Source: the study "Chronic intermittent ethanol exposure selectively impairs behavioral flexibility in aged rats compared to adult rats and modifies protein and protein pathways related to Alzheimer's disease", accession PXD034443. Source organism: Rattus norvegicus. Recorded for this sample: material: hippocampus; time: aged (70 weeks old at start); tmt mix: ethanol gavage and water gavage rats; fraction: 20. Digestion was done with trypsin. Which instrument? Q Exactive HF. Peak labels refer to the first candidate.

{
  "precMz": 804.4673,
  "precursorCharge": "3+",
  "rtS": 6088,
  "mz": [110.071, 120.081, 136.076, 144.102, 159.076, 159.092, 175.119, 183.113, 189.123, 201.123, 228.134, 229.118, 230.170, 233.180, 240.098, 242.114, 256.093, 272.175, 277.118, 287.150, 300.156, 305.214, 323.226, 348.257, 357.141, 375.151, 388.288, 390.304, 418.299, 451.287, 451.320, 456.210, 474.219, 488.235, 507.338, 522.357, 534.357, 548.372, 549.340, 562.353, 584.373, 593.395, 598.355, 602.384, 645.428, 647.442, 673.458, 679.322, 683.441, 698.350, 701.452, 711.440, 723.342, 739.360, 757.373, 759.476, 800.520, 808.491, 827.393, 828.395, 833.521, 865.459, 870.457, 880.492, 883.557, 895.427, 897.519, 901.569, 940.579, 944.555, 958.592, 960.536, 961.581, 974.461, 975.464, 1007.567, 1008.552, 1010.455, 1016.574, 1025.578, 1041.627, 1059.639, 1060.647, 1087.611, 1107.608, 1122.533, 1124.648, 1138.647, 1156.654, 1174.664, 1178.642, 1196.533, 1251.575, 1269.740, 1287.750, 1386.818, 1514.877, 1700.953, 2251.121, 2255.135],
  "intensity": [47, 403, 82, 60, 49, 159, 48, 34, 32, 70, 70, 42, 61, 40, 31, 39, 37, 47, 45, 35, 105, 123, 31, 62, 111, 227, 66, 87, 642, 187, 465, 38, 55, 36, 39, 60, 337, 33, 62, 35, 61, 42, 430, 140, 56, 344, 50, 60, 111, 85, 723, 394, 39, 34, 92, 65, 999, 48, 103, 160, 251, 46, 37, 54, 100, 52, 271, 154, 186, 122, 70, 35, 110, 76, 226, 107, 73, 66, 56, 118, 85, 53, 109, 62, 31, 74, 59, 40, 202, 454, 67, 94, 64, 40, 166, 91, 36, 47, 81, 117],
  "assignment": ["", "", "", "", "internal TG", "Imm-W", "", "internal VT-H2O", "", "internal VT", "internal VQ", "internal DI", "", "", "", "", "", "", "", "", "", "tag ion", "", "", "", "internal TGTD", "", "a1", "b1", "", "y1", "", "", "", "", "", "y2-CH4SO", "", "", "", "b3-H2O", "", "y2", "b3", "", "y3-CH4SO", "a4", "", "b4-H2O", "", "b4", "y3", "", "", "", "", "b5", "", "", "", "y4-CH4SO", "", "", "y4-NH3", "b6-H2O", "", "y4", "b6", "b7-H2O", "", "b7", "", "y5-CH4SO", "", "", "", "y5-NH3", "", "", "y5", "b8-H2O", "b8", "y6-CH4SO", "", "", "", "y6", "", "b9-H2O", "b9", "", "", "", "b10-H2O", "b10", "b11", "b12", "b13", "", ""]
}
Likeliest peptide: [+304.2071]-IPSVVTGTDIVQWLM[+15.9949]K[+304.2071]
Confidence: firm
Precursor mass error: +0.4 ppm; Share of listed intensity explained: 67%; Order not fixed by the main ion series: P2-S3